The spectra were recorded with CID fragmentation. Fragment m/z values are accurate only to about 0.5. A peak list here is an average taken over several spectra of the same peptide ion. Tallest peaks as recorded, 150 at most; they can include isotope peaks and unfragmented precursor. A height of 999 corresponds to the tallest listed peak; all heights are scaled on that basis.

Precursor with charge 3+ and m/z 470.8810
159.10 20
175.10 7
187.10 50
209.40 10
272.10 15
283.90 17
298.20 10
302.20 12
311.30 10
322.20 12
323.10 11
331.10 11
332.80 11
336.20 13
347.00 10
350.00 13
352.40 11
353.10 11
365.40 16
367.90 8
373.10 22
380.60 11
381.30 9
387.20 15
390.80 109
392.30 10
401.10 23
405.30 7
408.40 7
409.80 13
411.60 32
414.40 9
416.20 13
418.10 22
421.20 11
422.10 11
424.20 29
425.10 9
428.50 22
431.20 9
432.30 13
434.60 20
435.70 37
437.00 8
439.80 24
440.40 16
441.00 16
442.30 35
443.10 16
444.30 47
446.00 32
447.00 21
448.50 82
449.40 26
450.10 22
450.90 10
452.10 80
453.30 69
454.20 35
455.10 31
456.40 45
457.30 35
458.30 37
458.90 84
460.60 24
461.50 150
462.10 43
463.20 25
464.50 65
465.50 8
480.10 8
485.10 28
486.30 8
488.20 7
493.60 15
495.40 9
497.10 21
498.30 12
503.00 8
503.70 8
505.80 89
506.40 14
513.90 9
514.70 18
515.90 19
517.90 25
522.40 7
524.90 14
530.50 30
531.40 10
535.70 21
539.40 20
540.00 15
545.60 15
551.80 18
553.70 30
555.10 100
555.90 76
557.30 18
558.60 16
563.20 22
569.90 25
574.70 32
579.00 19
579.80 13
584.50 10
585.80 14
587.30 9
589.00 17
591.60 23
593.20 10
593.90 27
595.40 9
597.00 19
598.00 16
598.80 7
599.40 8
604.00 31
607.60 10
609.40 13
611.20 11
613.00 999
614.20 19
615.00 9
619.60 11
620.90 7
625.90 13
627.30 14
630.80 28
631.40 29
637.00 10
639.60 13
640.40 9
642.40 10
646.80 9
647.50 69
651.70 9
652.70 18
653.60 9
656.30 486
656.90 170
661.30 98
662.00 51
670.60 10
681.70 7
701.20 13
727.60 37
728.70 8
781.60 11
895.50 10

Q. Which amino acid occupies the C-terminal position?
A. Arginine [R].

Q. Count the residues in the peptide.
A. Residue count: 12.

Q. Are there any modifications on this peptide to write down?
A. Modifications to report: none.

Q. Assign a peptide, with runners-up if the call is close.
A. VSDVDDSHFSFR
Certainty: 0.99

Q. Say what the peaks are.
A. a2 (159.10), b2 (187.10), y6^2 (390.80), b4 (401.10), y7^2 (448.50), y8^2 (505.80), y9^2 (555.10), y10^2 (613.00), b6 (631.40), y11^2 (656.30)

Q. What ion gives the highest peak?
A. What appears at m/z 613.00 is y10^2, namely the last 10 residues (DVDDSHFSFR), charge 2+.

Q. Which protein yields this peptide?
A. Pentatricopeptide repeat-containing protein 1, mitochondrial (ppr1, O94368), residues 578 to 589.

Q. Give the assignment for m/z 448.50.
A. The signal at m/z 448.50 is annotated y7^2: the last 7 residues (DSHFSFR), charge 2+.

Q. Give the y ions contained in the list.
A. y6, y7, y8, y9, y10 and y11.